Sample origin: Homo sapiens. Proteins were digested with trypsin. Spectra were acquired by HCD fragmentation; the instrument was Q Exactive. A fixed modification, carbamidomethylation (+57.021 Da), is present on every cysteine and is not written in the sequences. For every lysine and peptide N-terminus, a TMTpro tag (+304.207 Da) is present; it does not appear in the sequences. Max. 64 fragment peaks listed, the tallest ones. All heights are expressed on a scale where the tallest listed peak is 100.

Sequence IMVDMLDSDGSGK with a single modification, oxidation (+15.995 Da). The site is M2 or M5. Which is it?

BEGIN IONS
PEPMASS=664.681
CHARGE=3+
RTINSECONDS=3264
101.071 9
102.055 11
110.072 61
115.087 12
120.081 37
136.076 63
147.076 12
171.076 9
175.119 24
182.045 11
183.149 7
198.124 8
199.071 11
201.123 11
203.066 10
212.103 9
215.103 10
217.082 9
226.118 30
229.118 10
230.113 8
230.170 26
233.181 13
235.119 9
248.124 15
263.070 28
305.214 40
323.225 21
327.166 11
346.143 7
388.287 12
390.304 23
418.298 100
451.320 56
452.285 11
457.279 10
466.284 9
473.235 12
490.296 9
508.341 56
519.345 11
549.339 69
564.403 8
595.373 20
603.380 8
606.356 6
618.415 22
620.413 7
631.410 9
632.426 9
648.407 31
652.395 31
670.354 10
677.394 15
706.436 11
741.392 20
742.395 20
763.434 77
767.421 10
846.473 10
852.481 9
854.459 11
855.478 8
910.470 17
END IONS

The evidence from b2 at 549.339, b3 at 648.407 and b4 at 763.434 fits M5 and not M2. IMVDM(+15.99)LDSDGSGK, modified at M5.

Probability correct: 99%
Fragment assignments:
ion	m/z
b1	418.298
b4	763.434
b2	549.339
y1	451.320
y2	508.341
cleaved tag	305.214
b3	648.407
y4	652.395
a1	390.304
y3	595.373
b5	910.470
y6	854.459
y5	767.421
b5-64	846.473
a3	620.413
internal MVD	346.143